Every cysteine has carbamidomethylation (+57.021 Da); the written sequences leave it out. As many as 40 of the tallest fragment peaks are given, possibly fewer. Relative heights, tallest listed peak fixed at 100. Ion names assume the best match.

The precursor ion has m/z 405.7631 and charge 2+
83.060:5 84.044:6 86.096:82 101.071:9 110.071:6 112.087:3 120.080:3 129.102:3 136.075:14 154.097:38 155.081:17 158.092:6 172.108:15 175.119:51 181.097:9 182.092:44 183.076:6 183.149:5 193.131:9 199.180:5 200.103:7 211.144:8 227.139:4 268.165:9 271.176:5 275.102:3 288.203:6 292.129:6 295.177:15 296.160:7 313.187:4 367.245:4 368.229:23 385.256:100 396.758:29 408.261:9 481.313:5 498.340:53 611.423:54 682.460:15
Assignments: 175.119 y1 +R; 288.203 y2 +L; 385.256 y3 +P; 498.340 y4 +L; 611.423 y5 +I; 682.460 y6 +A; 200.103 b2 +QA; 313.187 b3 +I; 158.092 y1-NH3; 271.176 y2-NH3; 367.245 y3-H2O; 368.229 y3-NH3; 481.313 y4-NH3; 182.092 b2-H2O; 183.076 b2-NH3; 295.177 b3-H2O; 296.160 b3-NH3; 408.261 b4-H2O; 101.071 a1; 172.108 a2; 396.758 prec-H2O++; 183.149 LP-CO internal; 211.144 LP internal; 84.044 immonium Q-NH3; 86.096 immonium L/I; 112.087 immonium R-NH3
Hits:
- QAILPLR (99%)
Mods: none
Formula: C37H67N11O9
Precursor mass error: -0.8 ppm
Protein match: DNA gyrase subunit B (gyrB, A0A1P8JI35)
Specificity: one end was not made by the enzyme

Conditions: Sample organism: Prevotella intermedia ATCC 25611 = DSM 20706. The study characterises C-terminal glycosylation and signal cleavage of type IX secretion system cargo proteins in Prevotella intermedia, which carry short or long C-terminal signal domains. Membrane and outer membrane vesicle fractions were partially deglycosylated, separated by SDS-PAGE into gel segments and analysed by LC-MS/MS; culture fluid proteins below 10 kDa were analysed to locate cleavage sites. The digest was prepared with trypsin. The measurements were made on Orbitrap Fusion Lumos.